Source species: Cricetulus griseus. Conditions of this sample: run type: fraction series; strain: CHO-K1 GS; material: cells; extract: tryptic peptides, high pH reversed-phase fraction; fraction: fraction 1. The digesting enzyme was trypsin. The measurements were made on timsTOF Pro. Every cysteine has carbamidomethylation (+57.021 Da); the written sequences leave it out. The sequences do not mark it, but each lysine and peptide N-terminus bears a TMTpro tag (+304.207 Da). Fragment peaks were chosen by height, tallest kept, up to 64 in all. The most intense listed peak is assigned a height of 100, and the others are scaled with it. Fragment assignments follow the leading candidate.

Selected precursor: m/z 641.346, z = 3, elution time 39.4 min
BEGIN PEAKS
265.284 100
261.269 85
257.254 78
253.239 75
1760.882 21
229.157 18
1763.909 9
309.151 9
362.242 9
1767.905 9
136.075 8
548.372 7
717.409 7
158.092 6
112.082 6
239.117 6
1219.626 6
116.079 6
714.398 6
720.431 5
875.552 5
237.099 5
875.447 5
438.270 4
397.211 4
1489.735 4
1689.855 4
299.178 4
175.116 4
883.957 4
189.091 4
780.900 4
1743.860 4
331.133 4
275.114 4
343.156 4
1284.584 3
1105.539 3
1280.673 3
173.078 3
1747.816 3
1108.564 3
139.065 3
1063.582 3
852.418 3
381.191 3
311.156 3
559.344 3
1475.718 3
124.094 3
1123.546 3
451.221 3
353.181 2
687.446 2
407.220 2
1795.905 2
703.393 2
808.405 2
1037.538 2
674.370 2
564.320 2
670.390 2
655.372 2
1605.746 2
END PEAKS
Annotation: 362.242 (b1), 438.270 (y5^2), 548.372 (y2), 559.344 (a3), 674.370 (b4), 687.446 (y3-NH3), 780.900 (y11^2), 875.552 (y5)
Possible identities:
#1 GPQSEEDGNRPK, probability 0.90
PTMs: only the fixed ones
Formula: C68[13C]14H134N20[15N]4O28
Calculated mass: 1921.0150 Da
Backbone bonds with an ion: 4 of 11
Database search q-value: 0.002
From protein: Corrinoid adenosyltransferase MMAB (Mmab, A0A9J7FZ58)
Protein positions: 30-41
Measured neutral mass: 1921.016 Da